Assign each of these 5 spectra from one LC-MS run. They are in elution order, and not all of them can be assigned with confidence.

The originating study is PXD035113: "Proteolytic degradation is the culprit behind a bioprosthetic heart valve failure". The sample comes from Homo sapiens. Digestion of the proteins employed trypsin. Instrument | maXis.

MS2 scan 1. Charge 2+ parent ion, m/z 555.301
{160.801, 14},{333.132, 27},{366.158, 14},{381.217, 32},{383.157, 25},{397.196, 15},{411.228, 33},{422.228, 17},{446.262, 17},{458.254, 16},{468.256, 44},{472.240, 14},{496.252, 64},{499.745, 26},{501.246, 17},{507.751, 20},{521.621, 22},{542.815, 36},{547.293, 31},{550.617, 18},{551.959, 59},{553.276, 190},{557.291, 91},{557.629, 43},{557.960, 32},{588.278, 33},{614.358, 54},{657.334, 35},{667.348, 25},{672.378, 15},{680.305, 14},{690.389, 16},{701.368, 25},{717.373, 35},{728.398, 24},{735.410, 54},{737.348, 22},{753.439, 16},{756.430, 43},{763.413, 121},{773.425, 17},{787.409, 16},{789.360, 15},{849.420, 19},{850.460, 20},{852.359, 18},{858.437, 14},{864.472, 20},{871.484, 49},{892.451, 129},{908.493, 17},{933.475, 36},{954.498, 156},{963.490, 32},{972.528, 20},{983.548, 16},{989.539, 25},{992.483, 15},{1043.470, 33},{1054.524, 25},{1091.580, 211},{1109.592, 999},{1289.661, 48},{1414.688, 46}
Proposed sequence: unassigned

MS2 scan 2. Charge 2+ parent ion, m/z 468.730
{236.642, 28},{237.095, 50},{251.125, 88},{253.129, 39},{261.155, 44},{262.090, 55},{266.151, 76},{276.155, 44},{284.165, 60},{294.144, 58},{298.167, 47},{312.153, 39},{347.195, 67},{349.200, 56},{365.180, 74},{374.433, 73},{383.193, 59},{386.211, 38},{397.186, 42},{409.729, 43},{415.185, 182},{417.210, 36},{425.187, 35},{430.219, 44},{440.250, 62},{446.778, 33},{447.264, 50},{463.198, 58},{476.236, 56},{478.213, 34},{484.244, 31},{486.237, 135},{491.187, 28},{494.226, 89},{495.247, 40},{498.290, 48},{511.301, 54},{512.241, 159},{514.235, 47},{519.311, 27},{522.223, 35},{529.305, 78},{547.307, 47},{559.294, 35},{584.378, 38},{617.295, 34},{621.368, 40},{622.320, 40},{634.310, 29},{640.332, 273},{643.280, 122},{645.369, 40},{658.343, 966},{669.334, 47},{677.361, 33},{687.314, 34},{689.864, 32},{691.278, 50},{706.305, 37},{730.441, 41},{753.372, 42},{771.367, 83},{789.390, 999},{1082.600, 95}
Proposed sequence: FME(-18.01)TVAEK
Probability correct: 0.45
Other contenders: FMET(-18.01)VAEK - 0.45
The fragments leave the site open.
Fragment matches for the first candidate:
{236.642, 28} <?>,{237.095, 50} <?>,{251.125, 88} <a2>,{253.129, 39} <?>,{261.155, 44} <?>,{262.090, 55} <?>,{266.151, 76} <?>,{276.155, 44} <y2>,{284.165, 60} <?>,{294.144, 58} <int E(-18.01)TV-H2O>,{298.167, 47} <?>,{312.153, 39} <int E(-18.01)TV>,{347.195, 67} <y3>,{349.200, 56} <?>,{365.180, 74} <?>,{374.433, 73} <?>,{383.193, 59} <int E(-18.01)TVA>,{386.211, 38} <?>,{397.186, 42} <?>,{409.729, 43} <?>,{415.185, 182} <?>,{417.210, 36} <?>,{425.187, 35} <?>,{430.219, 44} <?>,{440.250, 62} <?>,{446.778, 33} <?>,{447.264, 50} <?>,{463.198, 58} <a4>,{476.236, 56} <?>,{478.213, 34} <?>,{484.244, 31} <?>,{486.237, 135} <?>,{491.187, 28} <b4>,{494.226, 89} <?>,{495.247, 40} <?>,{498.290, 48} <?>,{511.301, 54} <?>,{512.241, 159} <?>,{514.235, 47} <?>,{519.311, 27} <?>,{522.223, 35} <?>,{529.305, 78} <y5-H2O>,{547.307, 47} <y5>,{559.294, 35} <?>,{584.378, 38} <?>,{617.295, 34} <?>,{621.368, 40} <?>,{622.320, 40} <?>,{634.310, 29} <?>,{640.332, 273} <y6-H2O>,{643.280, 122} <b6-H2O>,{645.369, 40} <?>,{658.343, 966} <y6>,{669.334, 47} <?>,{677.361, 33} <?>,{687.314, 34} <?>,{689.864, 32} <?>,{691.278, 50} <?>,{706.305, 37} <?>,{730.441, 41} <?>,{753.372, 42} <?>,{771.367, 83} <y7-H2O>,{789.390, 999} <y7>,{1082.600, 95} <?>

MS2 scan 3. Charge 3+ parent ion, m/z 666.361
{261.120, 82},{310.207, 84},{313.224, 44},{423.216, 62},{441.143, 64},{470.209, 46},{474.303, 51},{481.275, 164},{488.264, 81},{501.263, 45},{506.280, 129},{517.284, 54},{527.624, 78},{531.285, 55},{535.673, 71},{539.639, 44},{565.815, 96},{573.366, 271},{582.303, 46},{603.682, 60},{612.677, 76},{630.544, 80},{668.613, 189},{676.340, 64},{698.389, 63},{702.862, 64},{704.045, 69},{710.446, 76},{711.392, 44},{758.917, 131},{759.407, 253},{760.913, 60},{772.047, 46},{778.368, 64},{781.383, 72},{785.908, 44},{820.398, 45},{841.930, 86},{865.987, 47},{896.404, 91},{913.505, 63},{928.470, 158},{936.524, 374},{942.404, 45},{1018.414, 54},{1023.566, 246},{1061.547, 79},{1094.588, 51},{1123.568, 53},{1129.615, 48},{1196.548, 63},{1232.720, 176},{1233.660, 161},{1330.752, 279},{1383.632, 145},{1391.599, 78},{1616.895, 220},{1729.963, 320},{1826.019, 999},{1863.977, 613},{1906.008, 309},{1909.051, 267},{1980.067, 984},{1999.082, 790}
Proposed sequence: (+57.02)-NPLVWVHASPEHVVVTR
Probability correct: 0.40
Other contenders: none close
Fragment matches:
{261.120, 82} <?>,{310.207, 84} <?>,{313.224, 44} <?>,{423.216, 62} <int WVH>,{441.143, 64} <?>,{470.209, 46} <?>,{474.303, 51} <y4>,{481.275, 164} <b4>,{488.264, 81} <?>,{501.263, 45} <?>,{506.280, 129} <?>,{517.284, 54} <?>,{527.624, 78} <?>,{531.285, 55} <b9++>,{535.673, 71} <?>,{539.639, 44} <?>,{565.815, 96} <?>,{573.366, 271} <y5>,{582.303, 46} <?>,{603.682, 60} <?>,{612.677, 76} <?>,{630.544, 80} <?>,{668.613, 189} <?>,{676.340, 64} <?>,{698.389, 63} <?>,{702.862, 64} <?>,{704.045, 69} <?>,{710.446, 76} <?>,{711.392, 44} <?>,{758.917, 131} <y13++>,{759.407, 253} <?>,{760.913, 60} <?>,{772.047, 46} <?>,{778.368, 64} <?>,{781.383, 72} <?>,{785.908, 44} <?>,{820.398, 45} <?>,{841.930, 86} <?>,{865.987, 47} <?>,{896.404, 91} <?>,{913.505, 63} <y16++>,{928.470, 158} <?>,{936.524, 374} <y8>,{942.404, 45} <?>,{1018.414, 54} <?>,{1023.566, 246} <y9>,{1061.547, 79} <b9>,{1094.588, 51} <y10>,{1123.568, 53} <?>,{1129.615, 48} <?>,{1196.548, 63} <?>,{1232.720, 176} <?>,{1233.660, 161} <?>,{1330.752, 279} <?>,{1383.632, 145} <?>,{1391.599, 78} <?>,{1616.895, 220} <?>,{1729.963, 320} <?>,{1826.019, 999} <y16>,{1863.977, 613} <?>,{1906.008, 309} <?>,{1909.051, 267} <?>,{1980.067, 984} <?>,{1999.082, 790} <?>

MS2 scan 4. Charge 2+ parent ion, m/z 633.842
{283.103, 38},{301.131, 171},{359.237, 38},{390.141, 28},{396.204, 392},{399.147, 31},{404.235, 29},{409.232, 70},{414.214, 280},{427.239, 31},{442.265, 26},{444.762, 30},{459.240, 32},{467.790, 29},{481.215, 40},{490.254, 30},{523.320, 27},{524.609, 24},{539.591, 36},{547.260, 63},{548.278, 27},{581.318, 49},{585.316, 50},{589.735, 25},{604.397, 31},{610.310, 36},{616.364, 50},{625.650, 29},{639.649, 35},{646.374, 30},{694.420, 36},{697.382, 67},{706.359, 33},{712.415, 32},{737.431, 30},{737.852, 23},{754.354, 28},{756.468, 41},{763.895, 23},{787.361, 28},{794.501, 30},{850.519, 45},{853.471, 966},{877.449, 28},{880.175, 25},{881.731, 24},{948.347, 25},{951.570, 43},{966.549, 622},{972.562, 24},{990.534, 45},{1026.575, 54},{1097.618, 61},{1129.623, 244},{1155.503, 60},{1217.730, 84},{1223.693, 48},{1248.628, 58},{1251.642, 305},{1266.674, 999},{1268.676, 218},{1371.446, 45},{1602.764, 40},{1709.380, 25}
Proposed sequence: HYLPFSLPHR
Probability correct: 0.55
Other contenders: none close
Fragment matches:
{283.103, 38} <?>,{301.131, 171} <b2>,{359.237, 38} <?>,{390.141, 28} <?>,{396.204, 392} <b3-H2O>,{399.147, 31} <?>,{404.235, 29} <?>,{409.232, 70} <y3>,{414.214, 280} <b3>,{427.239, 31} <y7++>,{442.265, 26} <?>,{444.762, 30} <?>,{459.240, 32} <?>,{467.790, 29} <?>,{481.215, 40} <?>,{490.254, 30} <?>,{523.320, 27} <?>,{524.609, 24} <?>,{539.591, 36} <?>,{547.260, 63} <?>,{548.278, 27} <?>,{581.318, 49} <?>,{585.316, 50} <?>,{589.735, 25} <?>,{604.397, 31} <?>,{610.310, 36} <?>,{616.364, 50} <?>,{625.650, 29} <?>,{639.649, 35} <?>,{646.374, 30} <?>,{694.420, 36} <?>,{697.382, 67} <?>,{706.359, 33} <?>,{712.415, 32} <?>,{737.431, 30} <?>,{737.852, 23} <?>,{754.354, 28} <?>,{756.468, 41} <?>,{763.895, 23} <?>,{787.361, 28} <?>,{794.501, 30} <?>,{850.519, 45} <?>,{853.471, 966} <y7>,{877.449, 28} <?>,{880.175, 25} <?>,{881.731, 24} <?>,{948.347, 25} <?>,{951.570, 43} <?>,{966.549, 622} <y8>,{972.562, 24} <?>,{990.534, 45} <?>,{1026.575, 54} <?>,{1097.618, 61} <?>,{1129.623, 244} <y9>,{1155.503, 60} <?>,{1217.730, 84} <?>,{1223.693, 48} <?>,{1248.628, 58} <?>,{1251.642, 305} <?>,{1266.674, 999} <parent>,{1268.676, 218} <?>,{1371.446, 45} <?>,{1602.764, 40} <?>,{1709.380, 25} <?>

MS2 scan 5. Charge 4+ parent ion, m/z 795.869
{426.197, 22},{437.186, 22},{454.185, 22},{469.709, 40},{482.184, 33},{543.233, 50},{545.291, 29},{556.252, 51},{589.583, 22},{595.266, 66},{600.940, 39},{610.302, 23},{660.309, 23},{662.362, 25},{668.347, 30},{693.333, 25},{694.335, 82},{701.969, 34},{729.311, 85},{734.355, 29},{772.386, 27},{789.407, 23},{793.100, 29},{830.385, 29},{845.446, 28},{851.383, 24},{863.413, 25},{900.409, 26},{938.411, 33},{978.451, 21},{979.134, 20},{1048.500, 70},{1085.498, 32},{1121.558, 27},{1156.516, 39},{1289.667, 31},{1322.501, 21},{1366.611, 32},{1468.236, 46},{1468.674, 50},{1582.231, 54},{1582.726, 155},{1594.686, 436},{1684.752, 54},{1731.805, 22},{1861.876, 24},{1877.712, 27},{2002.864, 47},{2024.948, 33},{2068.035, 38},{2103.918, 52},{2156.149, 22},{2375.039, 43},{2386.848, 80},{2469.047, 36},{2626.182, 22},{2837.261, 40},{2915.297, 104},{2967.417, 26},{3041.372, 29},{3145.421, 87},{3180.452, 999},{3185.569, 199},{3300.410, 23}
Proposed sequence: C(+57.02)SPHLVLSALTSDNHGATYAFSGTHYW(+31.99)R
Probability correct: 0.40
Other contenders: none close
Fragment matches:
{426.197, 22} <y6++>,{437.186, 22} <?>,{454.185, 22} <a4>,{469.709, 40} <y7++>,{482.184, 33} <b4>,{543.233, 50} <?>,{545.291, 29} <?>,{556.252, 51} <y3>,{589.583, 22} <?>,{595.266, 66} <b5>,{600.940, 39} <?>,{610.302, 23} <?>,{660.309, 23} <?>,{662.362, 25} <?>,{668.347, 30} <?>,{693.333, 25} <?>,{694.335, 82} <b6>,{701.969, 34} <?>,{729.311, 85} <?>,{734.355, 29} <?>,{772.386, 27} <?>,{789.407, 23} <b7-H2O>,{793.100, 29} <?>,{830.385, 29} <?>,{845.446, 28} <?>,{851.383, 24} <y6>,{863.413, 25} <?>,{900.409, 26} <y15++>,{938.411, 33} <y7>,{978.451, 21} <?>,{979.134, 20} <?>,{1048.500, 70} <b20++>,{1085.498, 32} <y8>,{1121.558, 27} <?>,{1156.516, 39} <y9>,{1289.667, 31} <?>,{1322.501, 21} <?>,{1366.611, 32} <?>,{1468.236, 46} <?>,{1468.674, 50} <?>,{1582.231, 54} <?>,{1582.726, 155} <?>,{1594.686, 436} <?>,{1684.752, 54} <?>,{1731.805, 22} <?>,{1861.876, 24} <b18>,{1877.712, 27} <?>,{2002.864, 47} <?>,{2024.948, 33} <b19>,{2068.035, 38} <?>,{2103.918, 52} <?>,{2156.149, 22} <?>,{2375.039, 43} <?>,{2386.848, 80} <?>,{2469.047, 36} <?>,{2626.182, 22} <?>,{2837.261, 40} <?>,{2915.297, 104} <?>,{2967.417, 26} <?>,{3041.372, 29} <?>,{3145.421, 87} <?>,{3180.452, 999} <parent>,{3185.569, 199} <?>,{3300.410, 23} <?>